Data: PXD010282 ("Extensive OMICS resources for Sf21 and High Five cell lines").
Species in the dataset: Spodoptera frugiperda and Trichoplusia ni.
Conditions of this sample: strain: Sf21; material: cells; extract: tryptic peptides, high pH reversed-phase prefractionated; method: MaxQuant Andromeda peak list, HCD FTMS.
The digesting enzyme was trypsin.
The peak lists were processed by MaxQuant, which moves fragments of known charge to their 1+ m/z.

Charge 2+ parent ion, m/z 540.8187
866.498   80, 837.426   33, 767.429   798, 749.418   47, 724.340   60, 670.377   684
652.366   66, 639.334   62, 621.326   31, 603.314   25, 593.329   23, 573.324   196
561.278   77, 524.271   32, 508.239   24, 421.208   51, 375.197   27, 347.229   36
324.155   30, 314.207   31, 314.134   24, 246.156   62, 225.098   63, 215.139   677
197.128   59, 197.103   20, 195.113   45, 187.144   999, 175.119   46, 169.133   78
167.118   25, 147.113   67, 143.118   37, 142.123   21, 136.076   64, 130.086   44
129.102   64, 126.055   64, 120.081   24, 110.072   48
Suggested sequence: TIVPPPESLK
Posterior probability: 0.99
Modified residues: none | Precursor mass error: +0.2 ppm | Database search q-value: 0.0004 | Source protein: AFG3-like protein 2 (LOC118277864, A0A2H1WV73) | Protein positions: 755-764 | Species: Spodoptera frugiperda | Measured neutral mass: 1079.623 Da
Labelled peaks: y1-H2O 129.10 | y1-NH3 130.09 | y1 147.11 | internal-PP-CO 167.12 | a2 187.14 | internal-PP 195.11 | b2-H2O 197.13 | b2 215.14 | internal-PES 314.13 | b3 314.21 | internal-PPE 324.16 | y3 347.23 | internal-PPPE 421.21 | internal-PPPES 508.24 | internal-PPESL 524.27 | y5 573.32 | internal-PPPESL 621.33 | y6-H2O 652.37 | y6 670.38 | y7-H2O 749.42 | y7 767.43 | y8 866.50